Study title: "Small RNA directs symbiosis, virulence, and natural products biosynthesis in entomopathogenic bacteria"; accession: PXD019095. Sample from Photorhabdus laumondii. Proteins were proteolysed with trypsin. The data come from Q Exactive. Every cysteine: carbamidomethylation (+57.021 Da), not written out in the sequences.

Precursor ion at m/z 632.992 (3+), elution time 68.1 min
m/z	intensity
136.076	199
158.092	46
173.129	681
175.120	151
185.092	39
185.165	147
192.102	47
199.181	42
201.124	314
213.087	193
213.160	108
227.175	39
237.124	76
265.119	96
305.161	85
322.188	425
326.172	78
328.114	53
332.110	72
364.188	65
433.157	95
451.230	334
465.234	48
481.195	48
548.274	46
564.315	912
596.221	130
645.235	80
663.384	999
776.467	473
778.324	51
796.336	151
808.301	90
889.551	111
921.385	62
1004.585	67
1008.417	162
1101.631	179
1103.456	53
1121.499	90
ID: TVYTTDDPDLLVLEFR, probability 0.99
Modifications: none
Elemental formula: C86H133N19O29
Matched intensity: 94%
Bonds covered: 12 of 15
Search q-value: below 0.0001
Taxon: Photorhabdus laumondii
Observed mass: 1895.954 Da
Residues the ladder does not order: T1-V2, T5-D7
Fragment ions:
136.076	199	Y immonium
158.092	46	y1-17
173.129	681	a2
175.120	151	y1
185.092	39	int DP-28
185.165	147	int LV-28
192.102	47	?
199.181	42	int LL-28
201.124	314	b2
213.087	193	int DP
213.160	108	int LV
227.175	39	int LL
237.124	76	int YT-28
265.119	96	int YT
305.161	85	y2-17
322.188	425	y2
326.172	78	int PDL
328.114	53	int DDP
332.110	72	int TDD
364.188	65	b3
433.157	95	int TTDD
451.230	334	y3
465.234	48	b4
481.195	48	int YTTD
548.274	46	b5-18
564.315	912	y4
596.221	130	?
645.235	80	?
663.384	999	y5
776.467	473	y6
778.324	51	b7-18
796.336	151	b7
808.301	90	?
889.551	111	y7
921.385	62	?
1004.585	67	y8
1008.417	162	b9
1101.631	179	y9
1103.456	53	?
1121.499	90	b10